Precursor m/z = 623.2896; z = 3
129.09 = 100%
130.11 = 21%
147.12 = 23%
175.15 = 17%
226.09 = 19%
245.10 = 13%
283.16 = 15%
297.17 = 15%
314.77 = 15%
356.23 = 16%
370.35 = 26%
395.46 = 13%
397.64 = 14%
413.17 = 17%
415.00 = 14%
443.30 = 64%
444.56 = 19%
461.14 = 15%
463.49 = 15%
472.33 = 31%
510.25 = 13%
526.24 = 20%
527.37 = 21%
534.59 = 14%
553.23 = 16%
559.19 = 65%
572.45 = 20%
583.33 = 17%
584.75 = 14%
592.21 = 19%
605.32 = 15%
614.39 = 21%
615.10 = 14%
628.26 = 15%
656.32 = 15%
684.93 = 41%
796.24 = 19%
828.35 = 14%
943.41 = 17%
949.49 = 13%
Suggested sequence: RKQNETADEATT[+79.9663]PQAK, 85%; RKQNETADEAT[+79.9663]TPQAK, 10%
Mods: phosphorylation on T12 | Precursor mass error: -0.2 ppm | Matched intensity: 45% | Observed mass: 1866.847 Da | Residues the ladder does not order: R1-Q3, T6-A7, T11-T12, P13-A15
Peaks accounted for, assuming the first: 129.09 [a1 or y1-H2O], 443.30 [y4], 472.33 [b8++], 147.12 [y1], 527.37 [b4], 526.24 [y5-H3PO4], 572.45 [b10++], 796.24 [y7], 413.17 [b3], 943.41 [b8], 656.32 [b5], 463.49 [y8++ or b8-H2O++], 828.35 [b7], 415.00 [b7++], 510.25 [b4-NH3]

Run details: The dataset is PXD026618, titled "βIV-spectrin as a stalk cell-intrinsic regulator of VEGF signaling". Sample origin: Mus musculus. The sample: material: endothelial cells. Spectra from Orbitrap Fusion Lumos. Fragments were measured at unit resolution, so match them within 0.5 m/z.